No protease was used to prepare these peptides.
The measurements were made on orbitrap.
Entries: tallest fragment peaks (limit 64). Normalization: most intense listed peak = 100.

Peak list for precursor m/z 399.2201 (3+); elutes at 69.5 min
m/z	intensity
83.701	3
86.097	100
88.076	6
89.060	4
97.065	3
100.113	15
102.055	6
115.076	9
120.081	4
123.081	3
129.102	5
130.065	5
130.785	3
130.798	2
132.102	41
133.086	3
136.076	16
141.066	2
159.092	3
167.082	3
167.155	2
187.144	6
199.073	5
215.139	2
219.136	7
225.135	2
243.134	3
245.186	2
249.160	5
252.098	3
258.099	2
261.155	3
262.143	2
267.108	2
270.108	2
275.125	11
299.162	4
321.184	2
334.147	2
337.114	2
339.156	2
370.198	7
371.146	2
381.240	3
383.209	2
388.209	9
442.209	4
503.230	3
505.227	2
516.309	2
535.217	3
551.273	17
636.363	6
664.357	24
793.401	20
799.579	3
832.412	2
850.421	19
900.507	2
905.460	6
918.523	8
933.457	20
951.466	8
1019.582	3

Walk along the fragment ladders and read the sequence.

The precursor at m/z 399.2201, charge 3+, has a neutral mass of 1194.638 Da.

b ions, from the N-terminus, starting at a proton (1.007):
b2 275.125: +274.118 = a gap consistent with H + H
b3 388.209: +113.084 = L/I
b4 551.273: +163.064 = Y
b5 664.357: +113.084 = L/I
b6 793.401: +129.044 = E
b7 850.421: +57.020 = G
b8 951.466: +101.045 = T
Gap from the last b ion to MH+ - H2O: 226.17 = a gap consistent with L/I + L/I

So far the sequence reads (274.118 Da)LYLEGT(226.17 Da), with masses in place of the unread parts. Leu and Ile weigh the same, so both are written L.

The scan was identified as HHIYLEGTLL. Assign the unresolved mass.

HH accounts for the 274.118 gap (calc. 274.118).
LL accounts for the 226.17 gap (calc. 226.168).
Its calculated mass is 1194.640 Da, and the precursor gives 1194.638.

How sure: 0.99
Fragment annotation: 132.102 [y1]; 245.186 [y2]; 275.125 [b2]; 388.209 [b3]; 551.273 [b4]; 664.357 [b5]; 793.401 [b6]; 850.421 [b7]; 951.466 [b8]; 370.198 [b3-H2O]; 832.412 [b7-H2O]; 933.457 [b8-H2O]; 636.363 [a5]; 187.144 [int. TL-CO]; 215.139 [int. TL]; 243.134 [int. LE]; 86.097 [imm(L/I)]; 102.055 [imm(E)]; 136.076 [imm(Y)]